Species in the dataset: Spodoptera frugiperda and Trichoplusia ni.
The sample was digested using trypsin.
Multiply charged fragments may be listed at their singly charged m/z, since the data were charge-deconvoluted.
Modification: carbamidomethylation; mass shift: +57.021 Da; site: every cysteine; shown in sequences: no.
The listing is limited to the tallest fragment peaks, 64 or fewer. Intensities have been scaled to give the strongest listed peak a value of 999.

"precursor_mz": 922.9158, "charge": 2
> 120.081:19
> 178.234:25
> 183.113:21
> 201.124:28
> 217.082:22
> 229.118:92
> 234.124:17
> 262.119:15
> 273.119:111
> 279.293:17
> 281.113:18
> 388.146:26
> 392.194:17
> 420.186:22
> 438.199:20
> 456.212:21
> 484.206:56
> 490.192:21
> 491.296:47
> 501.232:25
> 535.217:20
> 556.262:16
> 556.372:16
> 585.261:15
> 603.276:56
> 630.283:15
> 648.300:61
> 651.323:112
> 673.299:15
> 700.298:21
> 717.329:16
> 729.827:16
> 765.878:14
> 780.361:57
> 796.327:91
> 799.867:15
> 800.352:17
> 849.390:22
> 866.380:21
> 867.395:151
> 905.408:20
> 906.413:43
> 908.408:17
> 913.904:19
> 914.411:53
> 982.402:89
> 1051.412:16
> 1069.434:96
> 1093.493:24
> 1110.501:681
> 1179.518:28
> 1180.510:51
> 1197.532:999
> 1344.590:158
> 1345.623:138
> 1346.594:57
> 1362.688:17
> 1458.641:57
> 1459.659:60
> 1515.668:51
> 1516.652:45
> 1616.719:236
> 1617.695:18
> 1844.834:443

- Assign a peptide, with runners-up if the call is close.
  - LDTGNFSWGSECSTRK (0.99)

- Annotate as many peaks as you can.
  y(4)	491.296
y(5)	651.323
y(6)	780.361
y(7)	867.395
y(9)	1110.501
y(10)	1197.532
y(11)	1344.590
y(12)	1458.641
y(12)++	729.827
y(13)	1515.668
y(14)	1616.719
y(15)++	866.380
b(2)	229.118
b(5)	501.232
b(6)	648.300
y(7)-H2O	849.390
y(8)-H2O	906.413
y(9)-NH3	1093.493
y(10)-H2O	1179.518
y(10)-NH3	1180.510
y(14)-H2O++	799.867
y(14)-NH3++	800.352
b(5)-NH3	484.206
b(6)-H2O	630.283
b(7)-H2O	717.329
a(2)	201.124
precursor-H2O++	913.904
precursor-NH3++	914.411
precursor	1844.834
internal DT	217.082
internal NF-CO	234.124
internal NF	262.119
internal TGN	273.119
internal DTGN	388.146
internal TGNF	420.186
Imm-F	120.081

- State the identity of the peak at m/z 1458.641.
  m/z 1458.641 is identified as y(12), representing the last 12 residues (NFSWGSECSTRK), charge 1+.

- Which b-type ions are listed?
  b2, b5 and b6.

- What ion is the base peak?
  Peak at m/z 1197.532, assigned y(10): the last 10 residues (SWGSECSTRK), charge 1+.

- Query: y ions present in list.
  y4, y5, y6, y7, y9, y10, y11, y12, y13, y14 and y15.